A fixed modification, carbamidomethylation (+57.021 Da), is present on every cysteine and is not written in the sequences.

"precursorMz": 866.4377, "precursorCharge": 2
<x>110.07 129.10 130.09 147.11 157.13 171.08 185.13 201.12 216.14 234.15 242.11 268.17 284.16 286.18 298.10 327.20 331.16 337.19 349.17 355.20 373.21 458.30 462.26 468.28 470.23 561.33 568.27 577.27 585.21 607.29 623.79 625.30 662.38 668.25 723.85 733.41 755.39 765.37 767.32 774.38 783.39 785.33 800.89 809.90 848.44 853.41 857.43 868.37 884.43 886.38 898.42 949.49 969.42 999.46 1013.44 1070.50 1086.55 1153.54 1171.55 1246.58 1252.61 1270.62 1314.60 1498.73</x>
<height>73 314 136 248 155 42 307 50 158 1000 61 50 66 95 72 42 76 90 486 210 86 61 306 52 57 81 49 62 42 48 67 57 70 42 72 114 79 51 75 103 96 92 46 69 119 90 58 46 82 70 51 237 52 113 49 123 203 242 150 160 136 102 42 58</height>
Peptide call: IATSLCHTDATVIDSK, confident
PTMs: only the fixed ones | Monoisotopic mass: 1730.8509 Da | Precursor mass error: +5.7 ppm | Backbone bonds with an ion: 15 of 15 | Source protein: All-trans-retinol dehydrogenase [NAD(+)] ADH4 (ADH4, P08319) | Organism: Homo sapiens | Precursor neutral mass: 1730.861 Da
Peak annotations: H immonium (110.07) | y1-H2O (129.10) | y1-NH3 (130.09) | y1 (147.11) | a2 (157.13) | b2 (185.13) | internal SL (201.12) | y2-H2O (216.14) | y2 (234.15) | b3-H2O (268.17) | b3 (286.18) | internal CH (298.10) | y3-H2O (331.16) | y3 (349.17) | b4-H2O (355.20) | b4 (373.21) | y4 (462.26) | b5-H2O (468.28) | y5 (561.33) | b11-H2O(2+) (577.27) | y11(2+) (623.79) | y6 (662.38) | y13(2+) (723.85) | y7 (733.41) | a7 (755.39) | b7-H2O (765.37) | y14(2+) (774.38) | b7 (783.39) | y15-H2O(2+) (800.89) | y15(2+) (809.90) | y8 (848.44) | precursor-H2O(2+) (857.43) | b8 (884.43) | y9 (949.49) | b9 (999.46) | b10 (1070.50) | y10 (1086.55) | b11-H2O (1153.54) | b11 (1171.55) | y11 (1246.58) | b12-H2O (1252.61) | b12 (1270.62) | b14 (1498.73)

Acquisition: The sample derives from Homo sapiens. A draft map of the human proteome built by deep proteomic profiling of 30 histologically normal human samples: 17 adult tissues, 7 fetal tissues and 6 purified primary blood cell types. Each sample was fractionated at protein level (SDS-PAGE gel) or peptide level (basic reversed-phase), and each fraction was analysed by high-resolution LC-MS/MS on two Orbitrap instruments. Precursors were fragmented using HCD.